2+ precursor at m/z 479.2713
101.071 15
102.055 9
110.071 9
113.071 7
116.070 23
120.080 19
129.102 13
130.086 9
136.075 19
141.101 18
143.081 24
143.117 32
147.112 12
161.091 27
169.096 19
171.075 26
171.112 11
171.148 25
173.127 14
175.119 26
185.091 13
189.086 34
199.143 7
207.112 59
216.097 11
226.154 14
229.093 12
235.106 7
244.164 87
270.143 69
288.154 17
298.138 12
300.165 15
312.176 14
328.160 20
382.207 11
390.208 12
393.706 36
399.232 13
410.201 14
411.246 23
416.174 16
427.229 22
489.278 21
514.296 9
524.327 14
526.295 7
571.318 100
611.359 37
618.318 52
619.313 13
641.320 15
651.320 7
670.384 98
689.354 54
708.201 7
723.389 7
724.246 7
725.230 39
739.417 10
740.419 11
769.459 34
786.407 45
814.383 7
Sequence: STVVGGNVPK [99%]
PTMs: none | Calculated mass: 956.5291 Da | Matched intensity: 39% | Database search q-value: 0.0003 | Taxon: Vibrio cholerae | Neutral mass: 956.528 Da | Residues the ladder does not order: S1-T2, G6-V8
Ion assignments: y1-H2O = 129.102 | y1-NH3 = 130.086 | y1 = 147.112 | a2 = 161.091 | b2-H2O = 171.075 | b2 = 189.086 | y2-H2O = 226.154 | internal-GGN = 229.093 | y2 = 244.164 | b3-H2O = 270.143 | b3 = 288.154 | internal-VGGN = 328.160 | y5 = 514.296 | y6 = 571.318 | y7 = 670.384 | y8 = 769.459

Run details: The sample originates from Vibrio cholerae O1 biovar El Tor str. N16961. The sample: material: cell lysate immunoprecipitate; genotype: wild type with empty vector control; treatment: anti-FLAG pull-down; medium: LB; time: mid-log phase. The proteins had been digested by trypsin. The spectra come from Q Exactive Plus, and fragmentation was by HCD.